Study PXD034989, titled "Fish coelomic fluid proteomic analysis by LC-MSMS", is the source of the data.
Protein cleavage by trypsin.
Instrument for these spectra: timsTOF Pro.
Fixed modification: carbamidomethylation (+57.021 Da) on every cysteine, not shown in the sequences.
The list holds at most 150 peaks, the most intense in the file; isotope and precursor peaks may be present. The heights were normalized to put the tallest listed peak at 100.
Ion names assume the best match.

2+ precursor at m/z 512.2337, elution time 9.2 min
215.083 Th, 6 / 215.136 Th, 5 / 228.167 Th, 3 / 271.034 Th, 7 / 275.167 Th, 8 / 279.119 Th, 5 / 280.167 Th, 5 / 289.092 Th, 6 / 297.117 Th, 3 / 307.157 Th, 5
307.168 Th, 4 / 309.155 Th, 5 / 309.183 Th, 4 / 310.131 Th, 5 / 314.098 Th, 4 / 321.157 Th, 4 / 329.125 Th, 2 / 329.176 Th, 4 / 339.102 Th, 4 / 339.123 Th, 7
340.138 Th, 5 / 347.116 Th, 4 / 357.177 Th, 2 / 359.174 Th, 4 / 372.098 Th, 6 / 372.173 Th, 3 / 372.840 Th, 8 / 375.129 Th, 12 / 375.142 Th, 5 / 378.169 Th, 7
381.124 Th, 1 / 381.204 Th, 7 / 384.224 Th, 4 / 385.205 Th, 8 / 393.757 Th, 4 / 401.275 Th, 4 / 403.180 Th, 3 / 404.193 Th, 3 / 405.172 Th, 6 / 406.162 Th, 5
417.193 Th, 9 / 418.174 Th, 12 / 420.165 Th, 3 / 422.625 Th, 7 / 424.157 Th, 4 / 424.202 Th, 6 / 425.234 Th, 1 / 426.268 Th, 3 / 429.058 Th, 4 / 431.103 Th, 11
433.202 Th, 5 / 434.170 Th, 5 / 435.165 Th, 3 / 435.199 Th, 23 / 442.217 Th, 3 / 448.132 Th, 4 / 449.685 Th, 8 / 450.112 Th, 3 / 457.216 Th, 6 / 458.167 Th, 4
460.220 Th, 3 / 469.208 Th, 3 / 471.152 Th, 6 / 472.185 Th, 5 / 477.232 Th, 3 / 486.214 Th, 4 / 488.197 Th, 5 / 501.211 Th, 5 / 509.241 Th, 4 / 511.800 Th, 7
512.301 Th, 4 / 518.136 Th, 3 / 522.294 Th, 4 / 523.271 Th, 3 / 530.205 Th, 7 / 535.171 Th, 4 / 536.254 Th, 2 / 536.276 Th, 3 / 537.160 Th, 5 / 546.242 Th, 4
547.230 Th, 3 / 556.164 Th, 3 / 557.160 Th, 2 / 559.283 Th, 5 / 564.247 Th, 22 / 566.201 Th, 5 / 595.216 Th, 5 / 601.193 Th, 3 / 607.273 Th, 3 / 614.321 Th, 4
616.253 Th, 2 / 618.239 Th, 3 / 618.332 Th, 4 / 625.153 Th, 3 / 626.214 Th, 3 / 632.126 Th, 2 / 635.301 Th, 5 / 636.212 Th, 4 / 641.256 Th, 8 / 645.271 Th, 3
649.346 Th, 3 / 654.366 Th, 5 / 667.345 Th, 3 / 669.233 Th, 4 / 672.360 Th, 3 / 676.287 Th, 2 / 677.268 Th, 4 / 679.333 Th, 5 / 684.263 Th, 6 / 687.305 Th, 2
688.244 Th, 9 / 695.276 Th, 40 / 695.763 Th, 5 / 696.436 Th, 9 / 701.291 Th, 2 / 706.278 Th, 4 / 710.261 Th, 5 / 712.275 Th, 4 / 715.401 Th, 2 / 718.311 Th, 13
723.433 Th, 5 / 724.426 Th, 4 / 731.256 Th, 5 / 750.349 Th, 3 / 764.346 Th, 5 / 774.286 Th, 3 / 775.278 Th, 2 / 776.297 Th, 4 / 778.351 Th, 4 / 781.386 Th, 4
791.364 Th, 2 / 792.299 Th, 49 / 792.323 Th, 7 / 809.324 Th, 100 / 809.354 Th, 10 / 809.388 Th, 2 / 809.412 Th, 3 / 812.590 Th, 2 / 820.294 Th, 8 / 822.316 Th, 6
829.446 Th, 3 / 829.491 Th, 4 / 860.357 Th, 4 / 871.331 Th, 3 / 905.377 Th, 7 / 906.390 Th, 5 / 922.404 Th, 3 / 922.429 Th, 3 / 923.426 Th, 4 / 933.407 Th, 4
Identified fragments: [(809.324, "y6"), (792.299, "y6-NH3"), (695.276, "y5"), (435.199, "y3"), (564.247, "y4"), (375.129, "int NME"), (418.174, "y3-NH3"), (275.167, "y2"), (905.377, "y7-NH3"), (405.172, "y6 2+"), (215.136, "b2"), (677.268, "y5-H2O"), (359.174, "int LNM"), (546.242, "y4-H2O"), (329.176, "b3"), (442.217, "b4-H2O"), (922.404, "y7"), (460.220, "b4")]
Top hit: TLNMECQK
ID confidence: 0.99
Calculated mass: 1022.4525 Da; Share of listed intensity explained: 35%; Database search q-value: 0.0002; Neutral mass: 1022.453 Da